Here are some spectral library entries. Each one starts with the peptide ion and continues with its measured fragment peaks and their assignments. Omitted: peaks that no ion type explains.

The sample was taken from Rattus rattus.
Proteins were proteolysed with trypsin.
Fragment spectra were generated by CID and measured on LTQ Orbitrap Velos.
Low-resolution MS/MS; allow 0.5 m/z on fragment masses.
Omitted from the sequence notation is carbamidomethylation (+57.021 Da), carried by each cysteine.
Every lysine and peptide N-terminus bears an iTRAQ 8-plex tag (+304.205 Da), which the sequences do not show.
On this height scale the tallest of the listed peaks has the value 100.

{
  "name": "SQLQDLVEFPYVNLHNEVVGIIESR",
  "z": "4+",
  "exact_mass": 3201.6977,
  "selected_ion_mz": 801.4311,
  "Mz": [920.27, 1058.33, 993.74, 989.70, 876.51, 1107.78, 773.65, 544.99, 674.43, 1088.78, 439.02, 761.75, 1293.88, 504.27, 877.35, 1217.81, 1215.75, 520.40, 1089.91, 872.52],
  "relInt": [100, 47, 43, 25, 25, 23, 18, 12, 12, 12, 11, 10, 10, 9, 8, 7, 7, 7, 7, 7],
  "label": ["y16^2", "y18^2", "y17^2", "b6", "b5", "y19^2", "y7", "b7^2", "y6", "b7", "b5^2", "b4", "b20^2", "y4", "b5 isotope", "b8", "b18^2", "b2", "b7 isotope", "y8"]
}
Certainty: confident, 99%

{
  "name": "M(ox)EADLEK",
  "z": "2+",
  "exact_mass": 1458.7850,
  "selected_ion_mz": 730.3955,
  "Mz": [693.54, 451.38, 767.43, 1009.55, 1008.59, 452.31, 879.58, 694.49, 808.54, 880.52, 768.41, 652.32, 580.40],
  "relInt": [100, 67, 64, 62, 36, 30, 29, 28, 25, 25, 18, 17, 16],
  "label": ["y3", "y1", "b4", "b6", "y6", "b1", "y5", "y3 isotope", "y4", "b5", "b4 isotope", "b3", "y2"]
}
Certainty: confident, 99%

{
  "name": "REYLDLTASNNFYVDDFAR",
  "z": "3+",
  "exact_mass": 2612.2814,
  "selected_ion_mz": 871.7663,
  "Mz": [491.40, 885.47, 722.45, 1032.53, 791.46, 886.49, 981.59, 623.27, 946.75, 634.04, 547.94, 734.32, 508.27, 1033.53, 1146.56, 1347.57, 598.30, 1094.64, 982.59, 677.64, 393.32, 996.29, 1147.59, 723.44, 1111.35, 1348.58, 725.63, 668.58, 1266.68, 1260.53],
  "relInt": [100, 98, 60, 51, 46, 42, 41, 36, 32, 31, 31, 30, 29, 28, 28, 26, 26, 25, 22, 22, 21, 21, 20, 18, 18, 18, 17, 16, 16, 15],
  "label": ["b5^2", "y7", "y6", "y8", "b11^2", "y7 isotope", "b5", "y5", "b13^2", "b8^2", "b6^2", "b10^2", "y4", "y8 isotope", "y9", "y11", "b7^2", "b6", "b5 isotope", "b9^2", "y3", "b14^2", "y9 isotope", "y6 isotope", "b16^2", "y11 isotope", "b10-H2O^2", "b9-H2O^2", "b8", "y10"]
}
Certainty: confident, 99%